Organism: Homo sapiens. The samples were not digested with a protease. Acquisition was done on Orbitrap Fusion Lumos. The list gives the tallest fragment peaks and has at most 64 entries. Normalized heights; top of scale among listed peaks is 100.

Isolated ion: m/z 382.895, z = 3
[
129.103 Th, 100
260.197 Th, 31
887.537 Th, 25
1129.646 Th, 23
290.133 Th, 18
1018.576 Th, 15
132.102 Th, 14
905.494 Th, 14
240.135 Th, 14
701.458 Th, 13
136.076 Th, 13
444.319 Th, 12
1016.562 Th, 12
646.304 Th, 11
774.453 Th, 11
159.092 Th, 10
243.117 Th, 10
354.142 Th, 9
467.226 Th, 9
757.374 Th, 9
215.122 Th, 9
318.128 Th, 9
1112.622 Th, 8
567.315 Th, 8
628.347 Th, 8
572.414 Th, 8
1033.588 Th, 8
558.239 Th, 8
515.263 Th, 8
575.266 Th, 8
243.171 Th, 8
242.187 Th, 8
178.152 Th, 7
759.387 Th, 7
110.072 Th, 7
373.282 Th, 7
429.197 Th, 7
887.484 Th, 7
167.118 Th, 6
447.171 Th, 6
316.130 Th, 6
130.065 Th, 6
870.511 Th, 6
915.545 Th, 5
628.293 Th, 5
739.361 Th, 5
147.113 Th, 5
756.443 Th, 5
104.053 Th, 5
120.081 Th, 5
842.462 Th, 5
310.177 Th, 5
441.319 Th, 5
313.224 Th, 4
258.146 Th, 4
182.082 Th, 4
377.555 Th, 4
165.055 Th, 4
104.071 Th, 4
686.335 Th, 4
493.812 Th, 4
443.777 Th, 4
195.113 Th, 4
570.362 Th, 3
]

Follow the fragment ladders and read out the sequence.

The 3+ precursor ion, m/z 382.895, has neutral mass 1145.663 Da.

The y series goes from the C-terminus, and its starting value is water plus a proton (19.018):
y1 132.102: +113.084 = L/I
y2 260.197: +128.095 = K
y3 373.282: +113.085 = L/I
y4 444.319: +71.037 = A
y5 572.414: +128.095 = K
y6 701.458: +129.044 = E
y7 887.537: +186.079 = W
y8 1018.576: +131.039 = M
Beyond the last y ion, up to the whole peptide (MH+): 128.09 = K

b ions read from the N-terminal end; the starting point is a proton (1.007):
b? 575.266: +574.259 = an unassigned stretch
b? 887.484: +312.218 = maybe R + R
Step from the last b ion to MH+ less water: 241.18 = possibly K + L/I

So the match is KMWEKAIKL, and its mass works out to 1145.663 Da. Note that the steps do not separate L from I.

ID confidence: 0.99
Assignments: 132.102 (y1); 260.197 (y2); 373.282 (y3); 444.319 (y4); 572.414 (y5); 701.458 (y6); 887.537 (y7); 1018.576 (y8); 575.266 (b4); 887.484 (b7); 242.187 (y2-H2O); 243.171 (y2-NH3); 870.511 (y7-NH3); 243.117 (b2-NH3); 429.197 (b3-NH3); 558.239 (b4-NH3); 686.335 (b5-NH3); 757.374 (b6-NH3); 313.224 (internal KAI); 441.319 (internal KAIK); 447.171 (internal MWE); 515.263 (internal WEKA); 104.053 (imm(M)); 159.092 (imm(W))